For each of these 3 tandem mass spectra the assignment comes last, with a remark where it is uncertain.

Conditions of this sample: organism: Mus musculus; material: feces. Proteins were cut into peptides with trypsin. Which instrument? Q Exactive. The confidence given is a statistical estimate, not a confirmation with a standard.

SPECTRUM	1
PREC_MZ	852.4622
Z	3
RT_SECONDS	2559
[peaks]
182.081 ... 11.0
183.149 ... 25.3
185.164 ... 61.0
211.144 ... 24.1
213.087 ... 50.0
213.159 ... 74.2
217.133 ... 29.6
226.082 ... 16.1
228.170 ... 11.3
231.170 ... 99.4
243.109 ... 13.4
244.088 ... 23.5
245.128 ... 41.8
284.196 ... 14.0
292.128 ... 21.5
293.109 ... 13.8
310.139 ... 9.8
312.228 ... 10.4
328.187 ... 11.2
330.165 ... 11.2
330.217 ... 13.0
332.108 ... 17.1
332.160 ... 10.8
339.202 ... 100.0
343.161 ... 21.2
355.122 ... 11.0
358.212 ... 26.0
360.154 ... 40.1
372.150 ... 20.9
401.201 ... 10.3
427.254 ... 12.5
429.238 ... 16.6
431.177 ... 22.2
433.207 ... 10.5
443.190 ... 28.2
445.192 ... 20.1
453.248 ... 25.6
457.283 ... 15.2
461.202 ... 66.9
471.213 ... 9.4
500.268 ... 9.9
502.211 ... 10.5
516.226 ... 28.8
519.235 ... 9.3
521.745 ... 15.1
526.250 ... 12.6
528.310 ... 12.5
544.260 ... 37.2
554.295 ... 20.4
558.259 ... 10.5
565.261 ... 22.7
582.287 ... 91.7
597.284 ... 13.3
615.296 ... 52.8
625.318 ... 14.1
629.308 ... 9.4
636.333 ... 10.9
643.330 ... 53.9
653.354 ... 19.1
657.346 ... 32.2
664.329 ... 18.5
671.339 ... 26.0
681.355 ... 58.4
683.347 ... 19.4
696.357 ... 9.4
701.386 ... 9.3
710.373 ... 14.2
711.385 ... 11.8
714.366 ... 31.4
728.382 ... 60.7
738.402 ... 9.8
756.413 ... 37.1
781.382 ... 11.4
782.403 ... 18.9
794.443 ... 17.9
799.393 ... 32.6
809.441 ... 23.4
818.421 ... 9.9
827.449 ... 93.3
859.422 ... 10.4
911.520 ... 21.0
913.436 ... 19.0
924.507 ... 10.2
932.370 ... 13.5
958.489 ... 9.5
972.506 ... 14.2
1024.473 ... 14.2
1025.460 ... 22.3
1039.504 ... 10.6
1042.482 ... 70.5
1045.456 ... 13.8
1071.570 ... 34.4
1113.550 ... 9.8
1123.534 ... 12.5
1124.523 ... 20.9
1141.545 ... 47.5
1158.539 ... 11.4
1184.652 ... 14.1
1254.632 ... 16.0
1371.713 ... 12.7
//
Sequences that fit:
1. VLVDTDIAPFIPDFTPLQNEVLV (confident)
Calculated mass: 2554.3571 Da | Precursor mass error: +3.0 ppm | Explained intensity: 47% | Backbone bonds with an ion: 12 of 22 | Precursor neutral mass: 2554.365 Da
Ions assigned:
231.170 y2
701.386 y6
911.520 y8
1371.713 y12
213.159 b2
312.228 b3
427.254 b4
643.330 b6
756.413 b7
827.449 b8
924.507 b9
1071.570 b10
1184.652 b11
625.318 b6-H2O
738.402 b7-H2O
809.441 b8-H2O
185.164 a2
328.187 internal LVD
330.165 internal TDI
332.108 internal DTD
339.202 internal PLQ
343.161 internal NEV
358.212 internal PFI
360.154 internal PDF
372.150 internal QNE
401.201 internal TDIA
431.177 internal VDTD
445.192 internal DTDI
453.248 internal PLQN
461.202 internal PDFT
558.259 internal PDFTP
582.287 internal PLQNE
671.339 internal PDFTPL
681.355 internal PLQNEV

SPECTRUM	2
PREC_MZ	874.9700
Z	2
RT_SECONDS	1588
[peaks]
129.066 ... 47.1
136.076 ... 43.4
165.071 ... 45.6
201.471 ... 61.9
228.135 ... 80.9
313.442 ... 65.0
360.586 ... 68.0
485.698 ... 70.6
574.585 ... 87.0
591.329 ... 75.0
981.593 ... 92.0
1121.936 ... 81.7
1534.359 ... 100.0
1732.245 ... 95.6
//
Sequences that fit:
1. GLGTDDNTLIRVMVSR with an M+2 precursor (tentative)
Precursor neutral mass: 1747.925 Da (M+2 peak)
Ions assigned:
591.329 y5
228.135 b3

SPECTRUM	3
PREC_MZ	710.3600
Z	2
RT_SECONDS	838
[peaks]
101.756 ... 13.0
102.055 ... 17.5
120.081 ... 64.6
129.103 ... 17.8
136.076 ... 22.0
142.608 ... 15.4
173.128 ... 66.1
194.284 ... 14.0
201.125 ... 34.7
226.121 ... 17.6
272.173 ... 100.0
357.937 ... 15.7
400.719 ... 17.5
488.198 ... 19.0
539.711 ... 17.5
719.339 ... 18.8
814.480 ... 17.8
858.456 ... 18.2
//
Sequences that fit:
1. TEVPASARSTM(+15.99)PR with an M+1 precursor (tentative)
Precursor neutral mass: 1418.705 Da (M+1 peak)
Ions assigned:
272.173 y2
102.055 immonium E